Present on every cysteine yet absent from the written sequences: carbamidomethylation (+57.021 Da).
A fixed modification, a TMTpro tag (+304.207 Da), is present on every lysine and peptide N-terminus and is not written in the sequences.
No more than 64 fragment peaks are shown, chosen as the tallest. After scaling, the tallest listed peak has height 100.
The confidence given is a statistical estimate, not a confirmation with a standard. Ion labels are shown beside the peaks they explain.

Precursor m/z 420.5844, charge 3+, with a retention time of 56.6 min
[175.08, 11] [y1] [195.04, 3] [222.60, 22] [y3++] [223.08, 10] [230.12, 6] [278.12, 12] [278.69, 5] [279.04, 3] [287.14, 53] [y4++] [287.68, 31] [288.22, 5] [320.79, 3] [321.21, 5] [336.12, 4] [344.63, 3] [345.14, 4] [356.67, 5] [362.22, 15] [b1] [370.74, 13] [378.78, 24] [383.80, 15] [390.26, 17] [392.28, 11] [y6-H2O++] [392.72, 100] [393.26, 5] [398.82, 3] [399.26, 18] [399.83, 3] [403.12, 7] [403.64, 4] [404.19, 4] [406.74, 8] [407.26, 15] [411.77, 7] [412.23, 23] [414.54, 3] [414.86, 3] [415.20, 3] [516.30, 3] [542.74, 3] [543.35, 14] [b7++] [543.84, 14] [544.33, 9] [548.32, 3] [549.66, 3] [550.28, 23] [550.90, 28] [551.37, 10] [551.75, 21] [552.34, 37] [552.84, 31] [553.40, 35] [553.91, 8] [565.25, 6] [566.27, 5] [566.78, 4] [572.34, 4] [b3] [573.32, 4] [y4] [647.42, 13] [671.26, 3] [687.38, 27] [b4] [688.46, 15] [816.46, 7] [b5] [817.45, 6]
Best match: GPLDELRR
Match confidence: highly likely, 95%
Modified residues: only the fixed ones
Calculated monoisotopic mass: 1258.7318 Da
Explained intensity: 20%
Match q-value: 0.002
Organism: Streptomyces formicae

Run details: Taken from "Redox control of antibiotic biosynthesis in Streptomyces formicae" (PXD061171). Source organism: Streptomyces formicae. The sample: material: whole-cell biomass; medium: SFM agar; time: 5 days growth. Protein digestion was performed with trypsin. Note that the data were acquired on Orbitrap Eclipse with CID fragmentation. MS2 resolution: low (0.5 m/z tolerance).